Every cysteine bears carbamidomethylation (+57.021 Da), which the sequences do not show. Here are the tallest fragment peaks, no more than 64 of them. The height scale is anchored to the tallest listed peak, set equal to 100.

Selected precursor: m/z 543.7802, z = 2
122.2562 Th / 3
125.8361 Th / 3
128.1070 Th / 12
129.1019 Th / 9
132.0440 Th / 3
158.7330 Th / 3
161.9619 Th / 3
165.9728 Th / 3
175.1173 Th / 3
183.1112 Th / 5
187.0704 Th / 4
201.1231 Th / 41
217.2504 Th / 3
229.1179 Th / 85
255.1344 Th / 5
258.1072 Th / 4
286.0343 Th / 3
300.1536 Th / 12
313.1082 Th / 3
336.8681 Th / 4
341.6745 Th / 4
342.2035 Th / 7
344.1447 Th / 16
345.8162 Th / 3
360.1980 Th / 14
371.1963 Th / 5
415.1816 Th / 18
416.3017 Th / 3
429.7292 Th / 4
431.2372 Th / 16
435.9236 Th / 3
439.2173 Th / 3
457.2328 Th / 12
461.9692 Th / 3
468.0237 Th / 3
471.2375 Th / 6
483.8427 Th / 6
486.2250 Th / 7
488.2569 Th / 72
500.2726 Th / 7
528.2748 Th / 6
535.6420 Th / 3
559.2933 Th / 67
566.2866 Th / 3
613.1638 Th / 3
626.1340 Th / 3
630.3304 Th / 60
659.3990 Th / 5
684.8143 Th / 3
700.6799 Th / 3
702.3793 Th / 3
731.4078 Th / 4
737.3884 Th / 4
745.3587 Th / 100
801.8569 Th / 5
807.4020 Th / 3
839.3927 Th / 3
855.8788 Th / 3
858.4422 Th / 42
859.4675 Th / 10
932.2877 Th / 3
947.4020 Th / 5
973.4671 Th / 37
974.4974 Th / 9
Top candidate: LDLDAAGAGAGR
How sure: 99%
Other candidates: none
Theoretical neutral mass: 1085.5465 Da
Explained intensity: 76%
Precursor neutral mass: 1085.546 Da
Residues whose order the peaks leave open: G9-G11
Peak annotations: 175.12 is y1, 187.07 is internal DA, 201.12 is a2, 229.12 is b2, 258.11 is internal DAA, 300.15 is internal LDA, 342.20 is b3, 344.14 is internal DLD, 360.20 is y4, 415.18 is internal DLDA, 429.73 is y10^2+, 431.24 is y5, 439.22 is b4-H2O, 457.23 is b4, 488.26 is y6, 559.29 is y7, 630.33 is y8, 745.36 is y9, 858.44 is y10, 973.47 is y11

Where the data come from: Species sampled: Homo sapiens. For digestion, trypsin was used. MS2 fragmentation method: HCD.